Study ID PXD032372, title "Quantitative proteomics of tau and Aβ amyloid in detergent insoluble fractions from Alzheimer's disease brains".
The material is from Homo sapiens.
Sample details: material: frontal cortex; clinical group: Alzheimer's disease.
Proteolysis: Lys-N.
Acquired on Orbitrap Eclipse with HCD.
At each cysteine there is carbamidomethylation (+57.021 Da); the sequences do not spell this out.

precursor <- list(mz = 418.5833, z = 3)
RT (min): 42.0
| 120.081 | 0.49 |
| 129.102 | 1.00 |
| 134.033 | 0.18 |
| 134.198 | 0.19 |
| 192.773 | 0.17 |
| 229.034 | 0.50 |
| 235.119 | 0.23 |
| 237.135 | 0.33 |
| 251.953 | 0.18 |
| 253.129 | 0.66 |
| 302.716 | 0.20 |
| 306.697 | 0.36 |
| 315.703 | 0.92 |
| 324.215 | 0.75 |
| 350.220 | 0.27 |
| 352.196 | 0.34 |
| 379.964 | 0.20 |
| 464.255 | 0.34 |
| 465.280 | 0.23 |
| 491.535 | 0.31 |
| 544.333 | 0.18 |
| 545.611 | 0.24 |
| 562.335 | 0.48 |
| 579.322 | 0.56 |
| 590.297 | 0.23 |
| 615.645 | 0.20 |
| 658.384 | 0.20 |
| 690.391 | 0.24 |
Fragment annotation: 253.13 (y2) | 352.20 (y3) | 465.28 (y4) | 579.32 (y5) | 129.10 (b2^2) | 562.34 (b5) | 235.12 (y2-18) | 658.38 (b6-17) | 237.14 (int(VH)) | 350.22 (int(IVH)) | 120.08 (immonium F)
Best candidate: KKFGTINIVHP (very high, 99%)
PTMs: none; Elemental formula: C59H96N16O14; Intensity explained: 47%; Cleavages seen: 6 of 10; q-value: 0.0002; From protein: Phosphoserine aminotransferase (PSAT1, Q9Y617); Measured neutral mass: 1252.728 Da